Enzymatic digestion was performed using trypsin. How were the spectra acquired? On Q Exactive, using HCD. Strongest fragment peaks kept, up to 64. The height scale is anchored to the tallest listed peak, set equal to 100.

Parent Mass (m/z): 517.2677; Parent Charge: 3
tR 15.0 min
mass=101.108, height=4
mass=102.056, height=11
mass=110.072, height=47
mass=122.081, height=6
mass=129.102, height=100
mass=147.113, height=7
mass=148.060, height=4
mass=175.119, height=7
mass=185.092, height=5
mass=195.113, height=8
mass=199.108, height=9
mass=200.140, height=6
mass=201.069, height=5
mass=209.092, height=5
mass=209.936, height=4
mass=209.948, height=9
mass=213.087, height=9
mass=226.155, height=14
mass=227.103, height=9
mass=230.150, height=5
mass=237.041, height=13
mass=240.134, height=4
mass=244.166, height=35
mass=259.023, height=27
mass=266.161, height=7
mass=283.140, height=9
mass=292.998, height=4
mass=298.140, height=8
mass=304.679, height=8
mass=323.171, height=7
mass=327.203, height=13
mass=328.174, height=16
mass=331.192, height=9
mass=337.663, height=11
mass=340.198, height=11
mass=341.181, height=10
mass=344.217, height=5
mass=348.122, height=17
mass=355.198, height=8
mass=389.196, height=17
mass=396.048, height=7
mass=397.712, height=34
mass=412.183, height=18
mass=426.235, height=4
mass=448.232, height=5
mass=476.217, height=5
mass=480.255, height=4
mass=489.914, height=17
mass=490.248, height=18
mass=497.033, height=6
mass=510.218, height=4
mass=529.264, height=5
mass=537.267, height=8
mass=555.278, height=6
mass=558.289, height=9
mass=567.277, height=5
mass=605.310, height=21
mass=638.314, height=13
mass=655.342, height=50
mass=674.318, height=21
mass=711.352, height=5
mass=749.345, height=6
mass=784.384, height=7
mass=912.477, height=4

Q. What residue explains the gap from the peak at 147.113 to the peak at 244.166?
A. The separation is 97.053, consistent with proline (P) at residue mass 97.053.

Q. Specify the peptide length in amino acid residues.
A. Residue count: 14.

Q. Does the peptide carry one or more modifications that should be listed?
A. Nope.

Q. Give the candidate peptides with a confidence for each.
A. KPDPEAKEPGQEPK, 99%

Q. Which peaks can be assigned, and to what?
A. 101.11 (a1) | 102.06 (imm E) | 129.10 (y1-H2O) | 147.11 (y1) | 226.16 (b2) | 244.17 (y2) | 283.14 (int. PGQ) | 298.14 (int. PEA) | 323.17 (b3-H2O) | 328.17 (y6^2) | 341.18 (b3) | 355.20 (y3-H2O) | 412.18 (int. EPGQ) | 426.24 (int. PEAK) | 448.23 (b8^2) | 510.22 (int. PDPEA) | 555.28 (int. PEAKE) | 558.29 (y5) | 567.28 (b5) | 605.31 (y11^2) | 638.31 (b6) | 655.34 (y6) | 711.35 (y13^2) | 784.38 (y7) | 912.48 (y8)